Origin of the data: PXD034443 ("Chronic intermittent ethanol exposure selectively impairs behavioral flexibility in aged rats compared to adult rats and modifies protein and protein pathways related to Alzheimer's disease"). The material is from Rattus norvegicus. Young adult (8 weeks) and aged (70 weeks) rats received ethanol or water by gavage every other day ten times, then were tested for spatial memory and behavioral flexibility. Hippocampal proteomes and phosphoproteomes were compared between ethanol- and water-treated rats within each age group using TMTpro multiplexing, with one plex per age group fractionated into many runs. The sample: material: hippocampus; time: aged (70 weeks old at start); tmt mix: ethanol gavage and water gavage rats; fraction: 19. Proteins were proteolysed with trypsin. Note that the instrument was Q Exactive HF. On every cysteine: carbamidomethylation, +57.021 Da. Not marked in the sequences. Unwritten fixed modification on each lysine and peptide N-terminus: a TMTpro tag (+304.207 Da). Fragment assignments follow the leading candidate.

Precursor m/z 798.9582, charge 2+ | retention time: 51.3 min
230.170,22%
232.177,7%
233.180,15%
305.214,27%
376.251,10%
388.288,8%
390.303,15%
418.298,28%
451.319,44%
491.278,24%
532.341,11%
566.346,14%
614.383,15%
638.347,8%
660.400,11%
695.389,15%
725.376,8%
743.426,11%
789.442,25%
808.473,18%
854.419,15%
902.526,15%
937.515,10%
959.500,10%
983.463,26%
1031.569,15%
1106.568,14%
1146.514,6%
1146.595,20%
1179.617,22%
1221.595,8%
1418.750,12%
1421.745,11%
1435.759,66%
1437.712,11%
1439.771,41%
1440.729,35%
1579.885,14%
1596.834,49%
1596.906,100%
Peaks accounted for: intact tag at 305.214; a1 at 390.303; b1 at 418.298; y1 at 451.319; b2 at 532.341; y2 at 566.346; b3 at 660.400; y3 at 695.389; b4 at 789.442; y4 at 808.473; b5 at 902.526; y5 at 937.515; b6 at 1031.569; b7 at 1146.595; y7 at 1179.617; precursor at 1596.906
Top candidate: INQELEDK, 99%
Molecular formula: C57[13C]14H119N13[15N]4O23
Matched intensity: 47%
Protein: Brain-enriched guanylate kinase-associated protein (Begain, O88881)
Position in protein: 89-96
Neutral mass: 1595.902 Da
Order not fixed by the main ion series: none
Probable co-eluting peptide: ADFSEEYK/2 at m/z 798.92, with b2 at 491.278; y2 at 614.383; b3 at 638.347; b4 at 725.376; y3 at 743.426; b5 at 854.419; y5 at 959.500; b6 at 983.463; y6 at 1106.568; y7 at 1221.595